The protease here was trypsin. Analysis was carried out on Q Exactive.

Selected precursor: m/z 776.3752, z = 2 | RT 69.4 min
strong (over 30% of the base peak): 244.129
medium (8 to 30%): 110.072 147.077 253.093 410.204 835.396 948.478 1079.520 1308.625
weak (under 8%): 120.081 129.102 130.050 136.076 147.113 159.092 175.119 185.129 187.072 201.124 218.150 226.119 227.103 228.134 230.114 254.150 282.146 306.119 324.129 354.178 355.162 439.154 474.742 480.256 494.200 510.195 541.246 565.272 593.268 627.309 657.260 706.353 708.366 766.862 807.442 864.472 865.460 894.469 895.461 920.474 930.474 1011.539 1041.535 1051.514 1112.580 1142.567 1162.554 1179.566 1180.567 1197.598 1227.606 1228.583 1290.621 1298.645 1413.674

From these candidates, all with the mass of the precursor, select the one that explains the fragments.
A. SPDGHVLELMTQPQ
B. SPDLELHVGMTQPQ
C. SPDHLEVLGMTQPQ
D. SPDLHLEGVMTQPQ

A, that is, SPDGHVLELMTQPQ.

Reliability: 99%
Fragment assignments:
147.077: y1 +Q
244.129: y2 +P
494.200: b5
593.268: b6 +V
706.353: b7 +L
835.396: b8 +E
948.478: b9 +L
474.742: b9²⁺
1079.520: b10 +M
1180.567: b11 +T
1308.625: b12 +Q
130.050: y1-NH3
226.119: y2-H2O
227.103: y2-NH3
354.178: y3-H2O
355.162: y3-NH3
1041.535: y9-NH3
930.474: b9-H2O
1162.554: b11-H2O
1290.621: b12-H2O
565.272: a6
230.114: internal TQ
110.072: imm. H